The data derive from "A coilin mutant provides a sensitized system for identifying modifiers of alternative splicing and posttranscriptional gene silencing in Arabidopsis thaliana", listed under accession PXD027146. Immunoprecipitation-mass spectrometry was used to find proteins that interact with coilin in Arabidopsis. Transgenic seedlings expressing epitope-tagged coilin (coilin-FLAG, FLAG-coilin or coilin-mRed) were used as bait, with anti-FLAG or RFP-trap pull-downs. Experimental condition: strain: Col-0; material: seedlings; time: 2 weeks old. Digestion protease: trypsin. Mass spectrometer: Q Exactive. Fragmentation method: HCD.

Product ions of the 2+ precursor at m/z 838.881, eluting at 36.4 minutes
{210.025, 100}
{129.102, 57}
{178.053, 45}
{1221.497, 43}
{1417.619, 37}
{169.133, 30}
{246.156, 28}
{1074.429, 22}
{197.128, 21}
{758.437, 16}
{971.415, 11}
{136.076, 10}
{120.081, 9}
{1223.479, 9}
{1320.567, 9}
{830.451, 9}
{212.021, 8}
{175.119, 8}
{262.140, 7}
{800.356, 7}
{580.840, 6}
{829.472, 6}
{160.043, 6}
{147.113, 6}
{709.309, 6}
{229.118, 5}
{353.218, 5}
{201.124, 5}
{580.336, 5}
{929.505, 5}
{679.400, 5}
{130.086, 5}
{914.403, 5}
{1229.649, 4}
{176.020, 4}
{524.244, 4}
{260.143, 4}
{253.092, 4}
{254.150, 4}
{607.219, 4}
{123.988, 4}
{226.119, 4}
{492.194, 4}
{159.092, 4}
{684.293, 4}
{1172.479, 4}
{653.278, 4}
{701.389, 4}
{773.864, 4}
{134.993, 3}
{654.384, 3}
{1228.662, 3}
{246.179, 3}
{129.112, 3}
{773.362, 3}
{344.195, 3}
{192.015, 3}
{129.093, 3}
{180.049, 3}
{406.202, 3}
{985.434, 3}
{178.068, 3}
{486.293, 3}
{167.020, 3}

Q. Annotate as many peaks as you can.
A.
y1: 175.119
y2: 246.156
y4: 524.244
y6: 800.356
y7: 914.403
y8: 971.415
y9: 1074.429
y10: 1221.497
y11: 1320.567
y12: 1417.619
y12^2: 709.309
y13^2: 773.362
b2: 260.143
internal PVF: 344.195
immonium F: 120.081
immonium R: 129.112
immonium Y: 136.076
y13^2 M+1: 773.864

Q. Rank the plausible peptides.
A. MKPVFCGNFEYDAR
Certainty: 99%

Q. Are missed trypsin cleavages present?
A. Count: 0.

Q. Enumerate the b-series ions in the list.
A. b2.

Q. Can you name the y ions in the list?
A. y1, y2, y4, y6, y7, y8, y9, y10, y11, y12 and y13.